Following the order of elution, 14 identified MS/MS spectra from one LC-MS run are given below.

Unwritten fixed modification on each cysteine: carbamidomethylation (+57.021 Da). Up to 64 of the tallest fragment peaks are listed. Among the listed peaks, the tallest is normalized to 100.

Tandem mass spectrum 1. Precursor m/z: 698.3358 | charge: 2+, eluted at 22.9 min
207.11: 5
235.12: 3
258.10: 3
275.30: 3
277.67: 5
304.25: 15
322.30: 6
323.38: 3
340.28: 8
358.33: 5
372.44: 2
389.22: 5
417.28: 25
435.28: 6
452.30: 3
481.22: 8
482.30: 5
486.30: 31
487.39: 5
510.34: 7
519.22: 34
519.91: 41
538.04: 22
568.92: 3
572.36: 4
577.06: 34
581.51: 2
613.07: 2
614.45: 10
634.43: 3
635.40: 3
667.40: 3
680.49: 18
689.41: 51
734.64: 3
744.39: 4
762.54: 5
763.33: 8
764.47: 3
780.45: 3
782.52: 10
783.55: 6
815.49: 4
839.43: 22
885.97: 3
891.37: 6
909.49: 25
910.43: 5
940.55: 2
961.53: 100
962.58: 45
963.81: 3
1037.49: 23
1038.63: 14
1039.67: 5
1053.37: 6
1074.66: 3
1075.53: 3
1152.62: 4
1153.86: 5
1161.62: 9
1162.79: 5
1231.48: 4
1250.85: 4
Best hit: AYSLPTETEEQK, very high
Theoretical neutral mass: 1394.6565 Da | Explained intensity: 46% | Precursor neutral mass: 1394.657 Da | Residues whose order the peaks leave open: A1-Y2, P5-T6, T8-E10, Q11-K12
Assignments:
207.11 → a2
235.12 → b2
258.10 → y2-NH3
275.30 → y2
304.25 → b3-H2O
322.30 → b3
417.28 → b4-H2O
435.28 → b4
538.04 → y9 2+
581.51 → y10 2+
634.43 → y5
689.41 → precursor-H2O 2+
744.39 → b7-H2O
762.54 → b7
763.33 → y6
764.47 → y6 M+1
961.53 → y8
962.58 → y8 M+1
1074.66 → y9
1161.62 → y10
1162.79 → y10 M+1
1231.48 → b11-H2O

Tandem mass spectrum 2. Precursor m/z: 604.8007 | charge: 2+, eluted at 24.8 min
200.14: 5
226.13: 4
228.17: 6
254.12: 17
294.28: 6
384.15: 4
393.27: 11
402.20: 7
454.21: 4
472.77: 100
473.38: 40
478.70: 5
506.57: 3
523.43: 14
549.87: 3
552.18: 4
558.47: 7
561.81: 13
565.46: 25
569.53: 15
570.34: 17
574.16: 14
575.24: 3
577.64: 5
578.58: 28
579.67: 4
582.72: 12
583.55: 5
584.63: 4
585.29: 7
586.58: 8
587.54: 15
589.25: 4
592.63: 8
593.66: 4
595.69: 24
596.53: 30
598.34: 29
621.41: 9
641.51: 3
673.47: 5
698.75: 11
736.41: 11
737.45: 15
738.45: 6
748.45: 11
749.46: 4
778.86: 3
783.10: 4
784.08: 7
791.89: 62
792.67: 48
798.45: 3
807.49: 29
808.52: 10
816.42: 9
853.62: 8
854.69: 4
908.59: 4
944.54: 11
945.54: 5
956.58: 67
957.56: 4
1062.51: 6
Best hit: YTHADLDVFK, very high
Theoretical neutral mass: 1207.5873 Da | Explained intensity: 31% | Precursor neutral mass: 1207.587 Da | Residues whose order the peaks leave open: L6-D7
Assignments:
294.28 → y2
384.15 → b3-H2O
393.27 → y3
402.20 → b3
472.77 → y8 2+
523.43 → y9 2+
570.34 → b5-H2O
595.69 → precursor-H2O 2+
621.41 → y5
736.41 → y6
798.45 → b7-H2O
807.49 → y7
808.52 → y7 M+1
816.42 → b7
944.54 → y8
945.54 → y8 M+1
1062.51 → b9

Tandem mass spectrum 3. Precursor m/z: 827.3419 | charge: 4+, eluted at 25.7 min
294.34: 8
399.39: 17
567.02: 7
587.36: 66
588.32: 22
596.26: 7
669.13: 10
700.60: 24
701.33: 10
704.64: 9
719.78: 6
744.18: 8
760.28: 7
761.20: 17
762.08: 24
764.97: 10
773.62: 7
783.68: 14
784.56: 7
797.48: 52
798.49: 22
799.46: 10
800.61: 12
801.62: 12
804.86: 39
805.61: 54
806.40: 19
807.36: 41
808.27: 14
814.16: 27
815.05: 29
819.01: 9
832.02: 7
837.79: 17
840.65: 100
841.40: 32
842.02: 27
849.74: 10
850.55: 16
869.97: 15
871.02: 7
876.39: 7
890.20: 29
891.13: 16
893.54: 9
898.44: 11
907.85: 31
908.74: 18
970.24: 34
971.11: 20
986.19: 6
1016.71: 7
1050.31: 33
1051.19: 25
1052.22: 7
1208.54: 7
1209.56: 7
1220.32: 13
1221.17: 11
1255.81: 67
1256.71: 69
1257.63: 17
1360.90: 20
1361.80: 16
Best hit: MEYSHEVNSMCCVASNANHGCAPIPEEGR, very high
Theoretical neutral mass: 3305.3417 Da | Explained intensity: 56% | Protein match: NifU homolog involved in Fe-S cluster formation (B2M23_11430, A0AAC9W3I2) | Protein positions: 1-29 | Precursor neutral mass: 3305.338 Da | Residues whose order the peaks leave open: M1-V7, N8-S9, N18-C21, P25-R29
Assignments:
294.34 → y5 2+
399.39 → y7 2+
587.36 → y5
588.32 → y5 M+1
669.13 → y12 2+
700.60 → y6 or y19 3+
704.64 → y13 2+
744.18 → y20 3+
764.97 → b12 2+
797.48 → y7
798.49 → y7 M+1
804.86 → y15 2+
840.65 → y16 2+
849.74 → b14 2+
869.97 → b23 3+
876.39 → b7
890.20 → y17 2+
893.54 → b15 2+
907.85 → b24 3+
970.24 → y18 2+
986.19 → b17 2+
1050.31 → y19 2+
1208.54 → b10
1220.32 → b21 2+
1255.81 → b22 2+
1256.71 → y23-H2O 2+
1360.90 → b24 2+

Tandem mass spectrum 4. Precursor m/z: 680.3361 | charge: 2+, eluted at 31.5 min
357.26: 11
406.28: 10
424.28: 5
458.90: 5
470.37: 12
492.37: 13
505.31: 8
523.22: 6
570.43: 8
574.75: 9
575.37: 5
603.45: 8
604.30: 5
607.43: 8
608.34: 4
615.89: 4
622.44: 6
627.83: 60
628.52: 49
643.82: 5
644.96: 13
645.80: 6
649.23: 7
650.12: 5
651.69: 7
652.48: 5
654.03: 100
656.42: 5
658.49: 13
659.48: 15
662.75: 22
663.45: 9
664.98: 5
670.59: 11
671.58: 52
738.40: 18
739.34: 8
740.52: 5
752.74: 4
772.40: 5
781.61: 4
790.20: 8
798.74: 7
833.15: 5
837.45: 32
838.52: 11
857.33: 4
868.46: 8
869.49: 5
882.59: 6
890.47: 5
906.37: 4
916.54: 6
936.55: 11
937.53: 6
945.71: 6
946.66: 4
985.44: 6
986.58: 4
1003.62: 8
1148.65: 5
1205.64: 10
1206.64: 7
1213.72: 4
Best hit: GPGPDVVMDTLMK, very high
Theoretical neutral mass: 1358.6574 Da | Explained intensity: 35% | Protein match: Fructose-1,6-bisphosphatase class 3 (fbp, A0AAC9W1U4) | Protein positions: 212-224 | Precursor neutral mass: 1358.658 Da | Residues whose order the peaks leave open: G1-P2, P4-D5, T10-M12
Assignments:
406.28 → b5-H2O
424.28 → b5
492.37 → y4
505.31 → b6-H2O
523.22 → b6
574.75 → y10 2+
603.45 → y11 2+
607.43 → y5
608.34 → y5 M+1
622.44 → b7
671.58 → precursor-H2O 2+
738.40 → y6
739.34 → y6 M+1
837.45 → y7
838.52 → y7 M+1
868.46 → b9
869.49 → b9 M+1
936.55 → y8
937.53 → y8 M+1
1148.65 → y10
1205.64 → y11
1206.64 → y11 M+1
1213.72 → b12

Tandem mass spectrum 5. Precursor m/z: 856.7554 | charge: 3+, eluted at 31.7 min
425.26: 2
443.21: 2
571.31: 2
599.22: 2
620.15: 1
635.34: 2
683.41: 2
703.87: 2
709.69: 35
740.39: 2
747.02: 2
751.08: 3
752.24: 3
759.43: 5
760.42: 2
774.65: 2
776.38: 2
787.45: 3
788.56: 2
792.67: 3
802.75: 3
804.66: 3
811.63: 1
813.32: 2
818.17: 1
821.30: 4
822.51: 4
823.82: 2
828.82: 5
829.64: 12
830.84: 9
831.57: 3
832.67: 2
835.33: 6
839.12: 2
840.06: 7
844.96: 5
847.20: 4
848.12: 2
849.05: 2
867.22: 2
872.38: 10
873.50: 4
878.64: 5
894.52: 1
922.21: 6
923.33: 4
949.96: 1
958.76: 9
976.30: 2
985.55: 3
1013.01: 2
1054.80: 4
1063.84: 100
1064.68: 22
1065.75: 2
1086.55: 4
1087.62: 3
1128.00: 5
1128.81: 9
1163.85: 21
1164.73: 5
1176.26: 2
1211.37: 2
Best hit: ELAEPLCVRPTSETIICSMYAK, very high
Theoretical neutral mass: 2567.2434 Da | Explained intensity: 57% | Protein match: Proline--tRNA ligase (proS, A0AAC9W351) | Protein positions: 106-127 | Precursor neutral mass: 2567.244 Da | Residues whose order the peaks leave open: E1-L2, P5-L6, P10-E13, S18-K22
Assignments:
425.26 → b4-H2O
599.22 → y5
709.69 → y18 3+
751.08 → y13 2+
759.43 → y6
760.42 → y6 M+1
792.67 → b14 2+
828.82 → y14 2+
872.38 → y7
873.50 → y7 M+1
878.64 → y15 2+
958.76 → y16 2+
1063.84 → y18 2+
1086.55 → y9
1087.62 → y9 M+1
1128.00 → y19 2+
1163.85 → y20 2+

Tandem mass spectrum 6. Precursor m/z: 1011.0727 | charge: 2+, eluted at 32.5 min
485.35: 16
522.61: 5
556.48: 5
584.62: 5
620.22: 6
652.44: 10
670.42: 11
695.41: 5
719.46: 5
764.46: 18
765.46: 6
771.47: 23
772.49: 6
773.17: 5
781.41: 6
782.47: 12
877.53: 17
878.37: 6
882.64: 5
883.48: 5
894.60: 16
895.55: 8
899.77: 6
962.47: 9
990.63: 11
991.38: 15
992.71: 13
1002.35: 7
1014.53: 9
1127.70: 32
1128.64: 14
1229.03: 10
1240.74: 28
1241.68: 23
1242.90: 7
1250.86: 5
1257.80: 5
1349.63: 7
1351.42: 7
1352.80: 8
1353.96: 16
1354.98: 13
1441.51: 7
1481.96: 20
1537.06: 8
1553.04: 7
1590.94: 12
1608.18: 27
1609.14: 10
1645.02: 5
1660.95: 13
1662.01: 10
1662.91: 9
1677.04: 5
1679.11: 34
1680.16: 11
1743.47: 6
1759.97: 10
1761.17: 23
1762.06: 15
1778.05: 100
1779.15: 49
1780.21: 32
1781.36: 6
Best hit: LLNQAQLLLDQTNAAAVPK, very high
Theoretical neutral mass: 2020.1317 Da | Explained intensity: 67% | Precursor neutral mass: 2020.131 Da | Residues whose order the peaks leave open: L1-Q4, D10-Q11, P18-K19
Assignments:
485.35 → y5
556.48 → y6
652.44 → y7-H2O
670.42 → y7
764.46 → b7-NH3
765.46 → b7-NH3 M+1
771.47 → y8
772.49 → y8 M+1
781.41 → b7
877.53 → b8-NH3
878.37 → b8-NH3 M+1
882.64 → y9-NH3
894.60 → b8
895.55 → b8 M+1
990.63 → b9-NH3
1002.35 → precursor-H2O 2+
1014.53 → y10
1127.70 → y11
1128.64 → y11 M+1
1240.74 → y12
1241.68 → y12 M+1
1250.86 → b11
1353.96 → y13
1354.98 → y13 M+1
1481.96 → y14
1553.04 → y15
1590.94 → b15-NH3
1660.95 → b16-H2O
1662.01 → b16-H2O M+1
1679.11 → b16
1680.16 → b16 M+1
1759.97 → b17-H2O
1778.05 → b17
1779.15 → b17 M+1

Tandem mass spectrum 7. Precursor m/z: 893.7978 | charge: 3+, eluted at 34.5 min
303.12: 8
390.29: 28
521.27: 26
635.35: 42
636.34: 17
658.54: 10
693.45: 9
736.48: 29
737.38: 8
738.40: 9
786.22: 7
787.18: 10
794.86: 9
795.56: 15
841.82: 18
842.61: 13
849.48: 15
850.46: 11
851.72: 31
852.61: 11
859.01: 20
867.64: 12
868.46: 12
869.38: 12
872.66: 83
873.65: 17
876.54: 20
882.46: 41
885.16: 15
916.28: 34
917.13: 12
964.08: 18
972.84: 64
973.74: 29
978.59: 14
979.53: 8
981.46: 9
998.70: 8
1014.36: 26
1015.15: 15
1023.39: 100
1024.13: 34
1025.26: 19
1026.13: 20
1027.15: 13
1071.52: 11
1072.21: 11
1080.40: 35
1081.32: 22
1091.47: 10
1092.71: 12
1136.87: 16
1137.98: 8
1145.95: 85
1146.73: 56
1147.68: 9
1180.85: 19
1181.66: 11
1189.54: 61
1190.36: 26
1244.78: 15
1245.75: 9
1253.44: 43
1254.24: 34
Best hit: NLHILPSNLELAGSEIELTNMSQR, high
Theoretical neutral mass: 2678.3698 Da | Explained intensity: 50% | Protein match: Sporulation initiation inhibitor protein Soj (B2M23_03135, A0AAC9QYL3) | Protein positions: 81-104 | Precursor neutral mass: 2678.372 Da | Residues whose order the peaks leave open: N1-L11, G13-E15
Assignments:
303.12 → y2
390.29 → y3
521.27 → y4
635.35 → y5
636.34 → y5 M+1
658.54 → b12 2+
736.48 → y6
737.38 → y6 M+1
786.22 → b15-H2O 2+
794.86 → b15 2+
849.48 → y7
850.46 → y7 M+1
851.72 → b16 2+
916.28 → b17 2+
972.84 → b18 2+
978.59 → y8
979.53 → y8 M+1
1023.39 → b19 2+
1080.40 → b20 2+
1091.47 → y9
1136.87 → b21-H2O 2+
1145.95 → b21 2+
1189.54 → b22 2+
1244.78 → b11
1245.75 → b11 M+1
1253.44 → b23 2+

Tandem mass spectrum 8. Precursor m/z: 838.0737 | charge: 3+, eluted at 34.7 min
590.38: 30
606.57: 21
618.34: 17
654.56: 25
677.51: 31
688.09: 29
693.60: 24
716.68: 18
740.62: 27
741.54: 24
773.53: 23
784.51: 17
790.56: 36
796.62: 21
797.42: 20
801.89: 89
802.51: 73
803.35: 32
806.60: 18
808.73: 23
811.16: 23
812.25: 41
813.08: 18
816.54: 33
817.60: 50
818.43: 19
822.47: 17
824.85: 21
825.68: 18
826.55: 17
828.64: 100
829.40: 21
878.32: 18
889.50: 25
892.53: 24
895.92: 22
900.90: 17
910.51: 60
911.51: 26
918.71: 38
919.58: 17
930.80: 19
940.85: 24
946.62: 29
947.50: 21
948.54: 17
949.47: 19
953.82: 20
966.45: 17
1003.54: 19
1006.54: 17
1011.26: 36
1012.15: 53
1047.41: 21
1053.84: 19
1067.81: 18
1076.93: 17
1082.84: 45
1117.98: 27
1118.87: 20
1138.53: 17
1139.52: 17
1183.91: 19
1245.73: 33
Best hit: TCEVYSGIGGNPTTGEVLSGLAAMK, high
Theoretical neutral mass: 2511.1985 Da | Explained intensity: 37% | Precursor neutral mass: 2511.199 Da | Residues whose order the peaks leave open: T1-V4, S6-I8, G9-N11, T13-E16, G20-A22, A23-M24
Assignments:
590.38 → y6
618.34 → b12 2+
677.51 → y7
688.09 → y14 2+
773.53 → y16 2+ or y8-NH3
790.56 → y8
801.89 → y17 2+
812.25 → b16 2+
889.50 → y9
892.53 → b8-H2O
910.51 → b8
911.51 → b8 M+1
918.71 → b18 2+
930.80 → y20 2+
949.47 → b9-H2O
1006.54 → b10-H2O
1012.15 → y21 2+
1082.84 → b22 2+
1138.53 → b11
1183.91 → b24 2+

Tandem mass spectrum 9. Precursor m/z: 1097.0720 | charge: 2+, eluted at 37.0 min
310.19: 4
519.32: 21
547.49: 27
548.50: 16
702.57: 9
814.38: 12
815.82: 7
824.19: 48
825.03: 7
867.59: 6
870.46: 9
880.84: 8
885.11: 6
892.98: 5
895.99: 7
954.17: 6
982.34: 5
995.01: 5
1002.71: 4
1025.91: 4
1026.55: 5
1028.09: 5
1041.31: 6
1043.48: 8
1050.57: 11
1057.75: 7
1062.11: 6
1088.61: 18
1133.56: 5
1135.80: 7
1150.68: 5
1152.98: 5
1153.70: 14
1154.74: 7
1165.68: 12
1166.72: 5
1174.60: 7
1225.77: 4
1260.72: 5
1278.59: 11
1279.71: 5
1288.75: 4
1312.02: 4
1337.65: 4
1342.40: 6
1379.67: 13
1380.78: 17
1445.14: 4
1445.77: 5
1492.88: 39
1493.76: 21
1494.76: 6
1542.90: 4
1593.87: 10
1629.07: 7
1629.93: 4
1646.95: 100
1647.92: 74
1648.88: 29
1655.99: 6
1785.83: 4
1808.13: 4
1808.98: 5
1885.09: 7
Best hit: AAAYGIPGLTIDGNDIIEVYK, very high
Theoretical neutral mass: 2192.1365 Da | Explained intensity: 58% | Precursor neutral mass: 2192.129 Da | Residues whose order the peaks leave open: A1-G5, P7-G8, G13-I16, E18-V19, Y20-K21
Assignments:
310.19 → y2
519.32 → a6
547.49 → b6
814.38 → b9
824.19 → y15 2+
880.84 → y16 2+
1050.57 → y9
1165.68 → y10
1166.72 → y10 M+1
1260.72 → y11-H2O
1278.59 → y11
1279.71 → y11 M+1
1379.67 → y12
1492.88 → y13
1493.76 → y13 M+1
1542.90 → b16
1629.07 → y15-H2O
1646.95 → y15
1647.92 → y15 M+1
1655.99 → b17

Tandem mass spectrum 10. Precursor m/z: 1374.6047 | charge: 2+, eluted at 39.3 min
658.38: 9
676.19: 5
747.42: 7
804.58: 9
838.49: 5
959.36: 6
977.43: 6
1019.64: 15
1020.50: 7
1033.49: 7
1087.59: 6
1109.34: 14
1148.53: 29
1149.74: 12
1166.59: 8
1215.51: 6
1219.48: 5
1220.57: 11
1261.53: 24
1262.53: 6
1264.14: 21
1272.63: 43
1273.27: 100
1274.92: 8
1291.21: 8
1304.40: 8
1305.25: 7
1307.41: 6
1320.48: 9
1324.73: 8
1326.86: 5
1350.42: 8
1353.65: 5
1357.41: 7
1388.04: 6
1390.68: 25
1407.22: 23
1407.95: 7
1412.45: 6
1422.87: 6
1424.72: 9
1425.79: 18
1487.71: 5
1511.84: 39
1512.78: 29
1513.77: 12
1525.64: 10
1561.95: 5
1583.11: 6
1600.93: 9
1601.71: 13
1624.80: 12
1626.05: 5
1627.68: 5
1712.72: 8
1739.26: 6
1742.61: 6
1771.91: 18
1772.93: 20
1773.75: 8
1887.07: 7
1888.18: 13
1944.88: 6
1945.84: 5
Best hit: GFPDDGSADDFISYIESQGASEEALK, very high
Theoretical neutral mass: 2747.2086 Da | Explained intensity: 44% | Precursor neutral mass: 2747.195 Da | Residues whose order the peaks leave open: G1-F2, P3-D4, G6-D9, S17-Q18, G19-K26
Assignments:
658.38 → b7-H2O or y6-H2O
804.58 → y8
959.36 → b10-H2O
977.43 → b10
1019.64 → y10
1020.50 → y10 M+1
1109.34 → y21 2+
1148.53 → y11
1166.59 → y22 2+
1219.48 → b12-H2O
1261.53 → y12
1262.53 → y12 M+1
1272.63 → y24 2+
1324.73 → b13
1424.72 → y13
1487.71 → b14
1511.84 → y14
1512.78 → y14 M+1
1600.93 → b15
1624.80 → y15
1771.91 → y16
1772.93 → y16 M+1
1887.07 → y17
1944.88 → b18
1945.84 → b18 M+1

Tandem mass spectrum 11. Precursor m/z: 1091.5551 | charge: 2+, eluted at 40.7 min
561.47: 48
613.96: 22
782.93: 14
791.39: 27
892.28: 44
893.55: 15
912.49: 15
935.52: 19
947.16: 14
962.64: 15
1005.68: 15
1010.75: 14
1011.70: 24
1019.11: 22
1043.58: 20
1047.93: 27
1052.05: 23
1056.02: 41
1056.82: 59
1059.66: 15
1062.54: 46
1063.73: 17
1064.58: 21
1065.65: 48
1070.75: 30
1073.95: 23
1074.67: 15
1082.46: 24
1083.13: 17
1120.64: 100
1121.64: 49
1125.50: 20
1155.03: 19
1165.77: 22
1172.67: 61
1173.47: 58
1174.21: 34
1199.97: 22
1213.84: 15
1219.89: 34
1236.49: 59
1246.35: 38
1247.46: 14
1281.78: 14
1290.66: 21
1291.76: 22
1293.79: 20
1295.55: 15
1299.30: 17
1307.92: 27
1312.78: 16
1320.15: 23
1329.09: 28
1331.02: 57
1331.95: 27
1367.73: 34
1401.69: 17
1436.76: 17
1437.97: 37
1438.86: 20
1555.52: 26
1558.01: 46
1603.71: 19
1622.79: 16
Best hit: SLLDSTQFAVDLTTECILR, very high
Theoretical neutral mass: 2181.0987 Da | Explained intensity: 28% | Protein match: pyridoxal kinase (B2M23_18335, A0AAC9QX33) | Protein positions: 245-263 | Precursor neutral mass: 2181.096 Da | Residues whose order the peaks leave open: S1-Q7, F8-A9, L12-T13, T14-E15, C16-R19
Assignments:
561.47 → y4
791.39 → y6
892.28 → b8 or y7
1005.68 → y8
1062.54 → b10
1063.73 → b10 M+1
1082.46 → precursor-H2O 2+
1120.64 → y9
1121.64 → y9 M+1
1219.89 → y10
1290.66 → y11 or b12
1437.97 → y12
1438.86 → y12 M+1
1603.71 → b15-H2O

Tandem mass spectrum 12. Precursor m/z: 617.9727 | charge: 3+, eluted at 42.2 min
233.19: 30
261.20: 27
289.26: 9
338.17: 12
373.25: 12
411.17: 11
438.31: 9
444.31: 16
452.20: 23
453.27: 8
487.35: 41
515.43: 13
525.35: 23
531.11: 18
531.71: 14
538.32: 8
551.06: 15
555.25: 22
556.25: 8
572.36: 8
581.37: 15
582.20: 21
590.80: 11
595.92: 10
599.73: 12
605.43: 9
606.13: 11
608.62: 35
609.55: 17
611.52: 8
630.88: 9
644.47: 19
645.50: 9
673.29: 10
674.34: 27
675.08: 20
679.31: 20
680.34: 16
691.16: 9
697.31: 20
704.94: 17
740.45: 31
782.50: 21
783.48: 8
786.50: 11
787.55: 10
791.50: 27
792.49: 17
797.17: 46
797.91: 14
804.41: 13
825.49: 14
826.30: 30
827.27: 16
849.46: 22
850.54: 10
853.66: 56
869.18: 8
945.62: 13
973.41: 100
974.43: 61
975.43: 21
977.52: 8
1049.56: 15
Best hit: EEDMSVIADAFEAALIK, very high
Theoretical neutral mass: 1850.8972 Da | Explained intensity: 28% | Precursor neutral mass: 1850.896 Da | Residues whose order the peaks leave open: E1-M4, D9-A10
Assignments:
373.25 → y3
438.31 → b8 2+
444.31 → y4
515.43 → y5
572.36 → y11-H2O 2+
581.37 → y11 2+
630.88 → y12 2+
644.47 → y6
645.50 → y6 M+1
673.29 → b6-H2O
674.34 → y13 2+
691.16 → b6
704.94 → b13 2+
791.50 → y7
792.49 → y7 M+1
797.17 → b15 2+ or y15 2+
804.41 → b7
853.66 → b16 2+
977.52 → y9

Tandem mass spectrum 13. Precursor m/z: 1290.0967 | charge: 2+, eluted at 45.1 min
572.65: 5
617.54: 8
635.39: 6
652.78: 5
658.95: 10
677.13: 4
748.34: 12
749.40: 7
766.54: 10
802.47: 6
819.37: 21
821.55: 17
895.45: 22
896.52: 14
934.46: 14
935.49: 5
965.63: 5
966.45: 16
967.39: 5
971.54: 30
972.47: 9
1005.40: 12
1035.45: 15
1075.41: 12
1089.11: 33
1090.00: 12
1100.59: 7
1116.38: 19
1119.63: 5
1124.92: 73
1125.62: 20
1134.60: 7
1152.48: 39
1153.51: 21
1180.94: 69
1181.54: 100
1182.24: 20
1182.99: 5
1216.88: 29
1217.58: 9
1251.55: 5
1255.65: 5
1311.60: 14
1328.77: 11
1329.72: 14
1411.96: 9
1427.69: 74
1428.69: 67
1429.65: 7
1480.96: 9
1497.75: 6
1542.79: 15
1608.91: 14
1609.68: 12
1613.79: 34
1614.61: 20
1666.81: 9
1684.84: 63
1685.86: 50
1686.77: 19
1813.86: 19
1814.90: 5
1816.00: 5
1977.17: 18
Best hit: VQITDDEGIEDLVDAAEYEAAIAE, high
Theoretical neutral mass: 2578.1810 Da | Explained intensity: 48% | Precursor neutral mass: 2578.179 Da | Residues whose order the peaks leave open: V1-I9, D11-L12, Y18-E24
Assignments:
748.34 → y7-H2O
766.54 → y7
895.45 → y8
896.52 → y8 M+1
966.45 → y9
967.39 → y9 M+1
971.54 → b9
972.47 → b9 M+1
1100.59 → b10
1134.60 → y11-H2O
1152.48 → y11
1153.51 → y11 M+1
1251.55 → y12
1311.60 → b12-NH3
1328.77 → b12
1427.69 → b13
1428.69 → b13 M+1
1542.79 → b14
1608.91 → y15
1613.79 → b15
1614.61 → b15 M+1
1666.81 → b16-H2O
1684.84 → b16
1685.86 → b16 M+1
1813.86 → b17
1814.90 → b17 M+1

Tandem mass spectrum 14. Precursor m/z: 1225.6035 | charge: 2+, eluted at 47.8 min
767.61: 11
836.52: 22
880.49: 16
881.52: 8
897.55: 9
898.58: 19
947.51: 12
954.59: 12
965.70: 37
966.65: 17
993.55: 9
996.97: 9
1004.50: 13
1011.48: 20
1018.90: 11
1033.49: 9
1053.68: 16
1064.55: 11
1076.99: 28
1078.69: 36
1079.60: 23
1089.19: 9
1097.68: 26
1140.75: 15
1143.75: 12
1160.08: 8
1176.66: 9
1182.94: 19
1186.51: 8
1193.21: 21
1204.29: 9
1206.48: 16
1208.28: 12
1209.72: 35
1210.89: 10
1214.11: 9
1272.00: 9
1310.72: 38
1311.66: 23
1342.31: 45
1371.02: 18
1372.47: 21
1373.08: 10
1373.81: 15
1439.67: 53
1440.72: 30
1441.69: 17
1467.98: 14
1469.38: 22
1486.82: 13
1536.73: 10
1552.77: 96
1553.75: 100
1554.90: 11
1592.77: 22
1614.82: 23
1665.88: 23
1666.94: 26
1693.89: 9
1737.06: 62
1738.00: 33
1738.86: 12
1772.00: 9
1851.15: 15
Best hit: EESPSAIAILETMIENFEVAEK, high
Theoretical neutral mass: 2449.1934 Da | Explained intensity: 58% | Precursor neutral mass: 2449.192 Da | Residues whose order the peaks leave open: E1-I7, N16-K22
Assignments:
836.52 → y7
880.49 → b9-H2O
881.52 → b9-H2O M+1
898.58 → b9
947.51 → y8-H2O
965.70 → y8
966.65 → y8 M+1
993.55 → b10-H2O
1011.48 → b10
1078.69 → y9
1079.60 → y9 M+1
1140.75 → b11
1209.72 → y10
1210.89 → y10 M+1
1310.72 → y11
1311.66 → y11 M+1
1439.67 → y12
1440.72 → y12 M+1
1552.77 → y13
1553.75 → y13 M+1
1614.82 → b15
1665.88 → y14
1666.94 → y14 M+1
1737.06 → y15
1738.00 → y15 M+1

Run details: Organism of origin: Eubacterium limosum. Protein cleavage by trypsin. Mass spectrometer: Orbitrap Fusion. Fragment masses are of low resolution, good to about 0.5 m/z.